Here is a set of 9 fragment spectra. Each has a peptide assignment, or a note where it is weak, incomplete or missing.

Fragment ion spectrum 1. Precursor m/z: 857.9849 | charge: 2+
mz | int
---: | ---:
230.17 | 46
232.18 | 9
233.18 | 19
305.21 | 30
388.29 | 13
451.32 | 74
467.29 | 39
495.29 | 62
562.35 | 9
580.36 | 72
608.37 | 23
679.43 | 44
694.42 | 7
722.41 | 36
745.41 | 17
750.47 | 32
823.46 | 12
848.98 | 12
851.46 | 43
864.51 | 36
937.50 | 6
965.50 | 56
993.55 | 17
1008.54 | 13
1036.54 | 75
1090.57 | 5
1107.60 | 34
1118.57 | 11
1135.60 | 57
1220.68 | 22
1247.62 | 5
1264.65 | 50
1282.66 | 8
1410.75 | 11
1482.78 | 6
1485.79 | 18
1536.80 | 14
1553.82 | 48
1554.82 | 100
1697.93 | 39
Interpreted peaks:
* 305.21 = cleaved tag
* 451.32 = y1+
* 467.29 = a1+
* 495.29 = b1+
* 562.35 = y2-H2O+
* 580.36 = y2+
* 608.37 = b2+
* 679.43 = y3+
* 694.42 = a3+
* 722.41 = b3+
* 750.47 = y4+
* 823.46 = a4+
* 848.98 = precursor-H2O++
* 851.46 = b4+
* 864.51 = y5+
* 937.50 = a5+
* 965.50 = b5+
* 993.55 = y6+
* 1008.54 = a6+
* 1036.54 = b6+
* 1090.57 = y7-NH3+
* 1107.60 = y7+
* 1118.57 = b7-NH3+
* 1135.60 = b7+
* 1220.68 = y8+
* 1247.62 = b8-NH3+
* 1264.65 = b8+
Best candidate: [TMTpro]-W[Trp->Kynurenin]LNENAVEK[TMTpro] (confidence 90%)
Modified residues: a TMTpro tag on the N-terminus, oxidation to kynurenine on W1 and a TMTpro tag on K9
Precursor error: +0.3 ppm
Matched intensity: 72%

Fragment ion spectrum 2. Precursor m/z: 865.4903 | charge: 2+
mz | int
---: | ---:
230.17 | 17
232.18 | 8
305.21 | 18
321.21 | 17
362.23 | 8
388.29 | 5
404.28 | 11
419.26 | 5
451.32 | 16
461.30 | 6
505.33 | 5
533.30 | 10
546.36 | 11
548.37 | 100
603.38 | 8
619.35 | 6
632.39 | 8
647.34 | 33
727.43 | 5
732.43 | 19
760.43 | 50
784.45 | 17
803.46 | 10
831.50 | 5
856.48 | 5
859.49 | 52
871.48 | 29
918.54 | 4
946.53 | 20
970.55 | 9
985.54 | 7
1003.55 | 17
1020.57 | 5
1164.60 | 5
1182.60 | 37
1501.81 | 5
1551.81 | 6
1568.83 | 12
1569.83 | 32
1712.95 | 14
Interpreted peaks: none made
Best candidate: no peptide assigned

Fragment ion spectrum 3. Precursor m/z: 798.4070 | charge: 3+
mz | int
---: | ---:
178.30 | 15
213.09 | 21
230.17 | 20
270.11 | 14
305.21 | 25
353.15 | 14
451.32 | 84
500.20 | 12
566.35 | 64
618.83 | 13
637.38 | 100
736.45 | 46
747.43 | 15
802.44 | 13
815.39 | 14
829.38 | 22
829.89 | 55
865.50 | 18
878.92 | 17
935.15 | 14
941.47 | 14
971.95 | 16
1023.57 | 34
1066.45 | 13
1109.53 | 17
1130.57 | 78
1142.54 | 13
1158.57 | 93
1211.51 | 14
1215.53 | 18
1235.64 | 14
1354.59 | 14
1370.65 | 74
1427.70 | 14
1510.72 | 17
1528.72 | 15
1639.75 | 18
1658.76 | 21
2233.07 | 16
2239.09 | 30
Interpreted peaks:
* 213.09 = internal PD
* 270.11 = internal PDG
* 305.21 = cleaved tag
* 451.32 = y1+
* 500.20 = internal PDGTE
* 566.35 = y2+
* 637.38 = y3+
* 736.45 = y4+
* 829.38 = b12++
* 865.50 = y5+
* 878.92 = b13++
* 941.47 = b5-NH3+
* 971.95 = b15++
* 1023.57 = y7+
* 1130.57 = a7+
* 1158.57 = b7+
* 1235.64 = y9+
* 1370.65 = b9+
* 1510.72 = b11-H2O+
* 1528.72 = b11+
* 1639.75 = b12-H2O+
Best candidate: [TMTpro]-Q[Ammonia-loss]REEQAEPDGTEVADK[TMTpro] (confidence 35%); else [TMTpro]-QREEQ[Ammonia-loss]AEPDGTEVADK[TMTpro] (confidence 35%)
Positional isomers that this scan does not fully resolve.

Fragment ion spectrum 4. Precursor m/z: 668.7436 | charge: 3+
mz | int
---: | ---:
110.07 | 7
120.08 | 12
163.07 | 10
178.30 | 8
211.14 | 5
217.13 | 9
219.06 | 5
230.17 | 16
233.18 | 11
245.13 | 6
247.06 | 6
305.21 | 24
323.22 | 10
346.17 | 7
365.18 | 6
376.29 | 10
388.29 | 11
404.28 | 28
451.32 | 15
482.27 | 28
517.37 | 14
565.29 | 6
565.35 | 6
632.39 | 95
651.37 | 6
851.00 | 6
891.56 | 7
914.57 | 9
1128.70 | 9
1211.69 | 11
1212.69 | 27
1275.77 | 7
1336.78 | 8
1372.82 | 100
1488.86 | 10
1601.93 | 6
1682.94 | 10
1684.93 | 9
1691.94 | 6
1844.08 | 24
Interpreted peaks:
* 120.08 = Imm-F
* 211.14 = internal PL
* 217.13 = internal PF-CO
* 245.13 = internal PF
* 305.21 = cleaved tag
* 346.17 = internal PFT
* 376.29 = a1+
* 404.28 = b1+
* 482.27 = y4+
* 517.37 = b2+
* 632.39 = b3+
* 891.56 = internal PFTIK[TMTpro]
* 914.57 = y5+
* 1128.70 = y7+
* 1275.77 = y8+
* 1372.82 = y9+
Best candidate: [TMTpro]-VLDPFTIK[TMTpro]PLD[Dehydrated]R (confidence 85%)
Modified residues: a TMTpro tag on the N-terminus, a TMTpro tag on K8 and dehydration on D11
Precursor error: +1.2 ppm
Matched intensity: 61%

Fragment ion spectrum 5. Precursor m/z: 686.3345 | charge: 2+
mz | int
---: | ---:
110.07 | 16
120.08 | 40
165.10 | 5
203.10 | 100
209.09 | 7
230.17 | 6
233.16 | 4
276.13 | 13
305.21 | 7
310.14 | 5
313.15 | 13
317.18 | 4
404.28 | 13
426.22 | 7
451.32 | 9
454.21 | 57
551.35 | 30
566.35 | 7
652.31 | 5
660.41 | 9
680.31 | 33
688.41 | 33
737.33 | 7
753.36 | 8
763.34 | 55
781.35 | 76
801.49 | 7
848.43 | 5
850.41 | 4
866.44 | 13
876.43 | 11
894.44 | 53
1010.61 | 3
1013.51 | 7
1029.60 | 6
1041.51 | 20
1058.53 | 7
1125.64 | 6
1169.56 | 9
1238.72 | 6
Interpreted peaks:
* 120.08 = Imm-F
* 203.10 = y2+
* 276.13 = internal FQ
* 305.21 = cleaved tag
* 313.15 = y3-H2O+
* 426.22 = a1+
* 454.21 = b1+
* 652.31 = a3+
* 680.31 = b3+
* 753.36 = a4+
* 763.34 = b4-H2O+
* 781.35 = b4+
* 866.44 = a5+
* 876.43 = b5-H2O+
* 894.44 = b5+
* 1013.51 = a6+
* 1041.51 = b6+
* 1169.56 = b7+
Best candidate: [+304.2071]-C[+45.9877]PETLFQPS (confidence 85%)

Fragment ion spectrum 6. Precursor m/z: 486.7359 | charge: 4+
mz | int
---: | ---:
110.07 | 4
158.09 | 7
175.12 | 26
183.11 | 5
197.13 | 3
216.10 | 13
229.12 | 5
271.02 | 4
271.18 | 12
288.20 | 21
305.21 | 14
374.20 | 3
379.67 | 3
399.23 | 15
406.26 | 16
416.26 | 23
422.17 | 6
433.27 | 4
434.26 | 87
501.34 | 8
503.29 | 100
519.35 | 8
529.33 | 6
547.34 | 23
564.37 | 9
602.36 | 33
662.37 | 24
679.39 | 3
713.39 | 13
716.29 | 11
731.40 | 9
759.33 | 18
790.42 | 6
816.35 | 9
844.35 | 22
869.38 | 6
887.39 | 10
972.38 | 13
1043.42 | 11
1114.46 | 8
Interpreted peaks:
* 158.09 = y1-NH3+
* 175.12 = y1+
* 216.10 = internal SQ
* 229.12 = internal ID
* 271.18 = y2-NH3+
* 288.20 = y2+
* 305.21 = cleaved tag
* 399.23 = y3-NH3+
* 406.26 = a1+
* 416.26 = y3+
* 434.26 = b1+
* 503.29 = y4+
* 519.35 = a2+
* 529.33 = b2-H2O+
* 547.34 = b2+
* 602.36 = y5+
* 662.37 = b3+
* 713.39 = y6-H2O+
* 731.40 = y6+
* 790.42 = b4+
* 972.38 = b5+
* 1043.42 = b6+
* 1114.46 = b7+
Best candidate: [TMTpro]-EIDQEAAVEVSQLR with an iron(III) ion in place of three protons (+52.911 Da) (unlocalised) (confidence 90%)

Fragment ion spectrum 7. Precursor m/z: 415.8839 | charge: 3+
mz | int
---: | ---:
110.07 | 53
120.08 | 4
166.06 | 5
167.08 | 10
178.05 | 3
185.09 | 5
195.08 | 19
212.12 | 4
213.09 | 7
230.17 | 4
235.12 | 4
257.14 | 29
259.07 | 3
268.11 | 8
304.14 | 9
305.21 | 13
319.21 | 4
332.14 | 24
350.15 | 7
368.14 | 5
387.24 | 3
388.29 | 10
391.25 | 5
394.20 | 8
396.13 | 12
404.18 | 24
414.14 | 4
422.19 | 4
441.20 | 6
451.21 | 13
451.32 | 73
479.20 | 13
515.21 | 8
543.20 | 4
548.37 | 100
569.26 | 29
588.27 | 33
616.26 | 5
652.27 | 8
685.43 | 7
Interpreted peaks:
* 110.07 = Imm-H
* 120.08 = Imm-F
* 213.09 = b2-CH4SO+
* 235.12 = internal HP
* 259.07 = b2-H2O+
* 305.21 = cleaved tag
* 350.15 = b3-CH4SO+
* 396.13 = b3-H2O+
* 414.14 = b3+
* 422.19 = internal HFH
* 451.32 = y1+
* 543.20 = b4-H2O+
* 548.37 = y2+
* 685.43 = y3+
Best candidate: EM[Oxidation]HFHPK[TMTpro] (confidence 95%)
Modified residues: oxidation on M2 and a TMTpro tag on K7
Precursor error: +0.2 ppm
Matched intensity: 50%

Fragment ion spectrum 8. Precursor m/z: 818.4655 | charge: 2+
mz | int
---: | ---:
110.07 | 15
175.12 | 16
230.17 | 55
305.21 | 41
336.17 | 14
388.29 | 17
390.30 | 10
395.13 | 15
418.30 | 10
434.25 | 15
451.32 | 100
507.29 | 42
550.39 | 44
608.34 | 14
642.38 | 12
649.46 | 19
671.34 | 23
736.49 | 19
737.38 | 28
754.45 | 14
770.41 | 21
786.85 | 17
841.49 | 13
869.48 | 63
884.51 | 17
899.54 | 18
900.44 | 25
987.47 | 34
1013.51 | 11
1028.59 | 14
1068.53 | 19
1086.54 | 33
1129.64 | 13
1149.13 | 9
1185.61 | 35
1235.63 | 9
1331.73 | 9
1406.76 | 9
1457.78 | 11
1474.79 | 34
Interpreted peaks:
* 305.21 = cleaved tag
* 451.32 = y1+
* 507.29 = b1+
* 550.39 = y2+
* 608.34 = b2+
* 649.46 = y3+
* 736.49 = y4+
* 737.38 = b3+
* 900.44 = b4+
* 987.47 = b5+
* 1028.59 = y6+
* 1068.53 = b6-H2O+
* 1086.54 = b6+
* 1129.64 = y7+
* 1185.61 = b7+
Best candidate: [TMTpro]-W[Oxidation]TEYSVVK[TMTpro] (confidence 90%)
Modified residues: a TMTpro tag on the N-terminus, oxidation on W1 and a TMTpro tag on K8
Precursor error: -0.0 ppm
Matched intensity: 51%

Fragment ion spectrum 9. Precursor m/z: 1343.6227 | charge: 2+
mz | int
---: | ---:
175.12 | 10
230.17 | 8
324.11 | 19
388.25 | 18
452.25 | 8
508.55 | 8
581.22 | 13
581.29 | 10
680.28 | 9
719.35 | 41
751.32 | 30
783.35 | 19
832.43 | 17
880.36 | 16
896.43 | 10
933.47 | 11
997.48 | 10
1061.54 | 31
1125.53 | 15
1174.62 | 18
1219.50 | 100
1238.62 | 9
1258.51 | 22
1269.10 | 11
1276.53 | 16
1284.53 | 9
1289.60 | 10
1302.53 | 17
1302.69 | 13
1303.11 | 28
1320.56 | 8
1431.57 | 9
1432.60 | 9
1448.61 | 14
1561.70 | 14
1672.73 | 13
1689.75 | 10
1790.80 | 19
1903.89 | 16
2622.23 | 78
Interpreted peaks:
* 175.12 = y1+
* 324.11 = y2+
* 452.25 = b1+
* 581.22 = y4+
* 581.29 = b2+
* 680.28 = y5+
* 719.35 = b4-CH4SO+
* 751.32 = y6+
* 783.35 = b4+
* 832.43 = b5-CH4SO+
* 880.36 = y7+
* 896.43 = b5+
* 997.48 = b6+
* 1061.54 = b7-CH4SO+
* 1125.53 = b7+
* 1174.62 = b8-CH4SO+
* 1219.50 = y10+
* 1238.62 = b8+
* 1302.53 = y11-H2O+
* 1302.69 = b9-CH4SO+
* 1320.56 = y11+
* 1431.57 = y12-NH3+
* 1448.61 = y12+
* 1561.70 = y13+
* 1672.73 = y14-NH3+
* 1689.75 = y14+
* 1790.80 = y15+
* 1903.89 = y16+
Best candidate: [+304.2071]-M[+15.9949]ESDLTQLQTE[-18.0106]VEEAVQEC[+45.9877]R (confidence 15%); else [+304.2071]-M[+15.9949]ESDLTQLQTEVE[-18.0106]EAVQEC[+45.9877]R (confidence 15%); else [+304.2071]-M[+15.9949]ESDLTQLQT[-18.0106]EVEEAVQEC[+45.9877]R (confidence 5%)
Positional isomers that this scan does not fully resolve.

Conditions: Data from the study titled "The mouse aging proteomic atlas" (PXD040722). Source organism: Mus musculus. The proteins had been digested by trypsin. The experiment used Orbitrap Fusion Lumos as its mass spectrometer.